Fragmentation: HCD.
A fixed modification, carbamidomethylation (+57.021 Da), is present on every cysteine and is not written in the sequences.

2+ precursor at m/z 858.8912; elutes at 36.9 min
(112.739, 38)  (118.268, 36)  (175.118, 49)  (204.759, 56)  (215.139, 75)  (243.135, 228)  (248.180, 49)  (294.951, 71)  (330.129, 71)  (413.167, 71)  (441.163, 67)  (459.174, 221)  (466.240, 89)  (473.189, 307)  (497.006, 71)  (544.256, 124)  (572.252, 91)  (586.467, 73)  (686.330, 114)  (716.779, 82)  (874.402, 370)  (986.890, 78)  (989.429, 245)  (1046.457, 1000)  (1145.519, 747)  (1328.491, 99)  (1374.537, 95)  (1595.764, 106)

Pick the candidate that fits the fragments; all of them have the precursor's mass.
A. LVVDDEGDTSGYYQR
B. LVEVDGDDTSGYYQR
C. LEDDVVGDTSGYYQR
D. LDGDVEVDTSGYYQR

LEDDVVGDTSGYYQR, candidate C. Matched b and y ions: 6 for A, 5 for B, 10 for C and 5 for D.

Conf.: confident
Marked peaks:
1046.457,y9
1145.519,y10
874.402,y7
473.189,b4
989.429,y8
243.135,b2
459.174,int. EDDV
544.256,a5
686.330,y5
572.252,b5
466.240,y3
215.139,a2
330.129,int. DDV
175.118,y1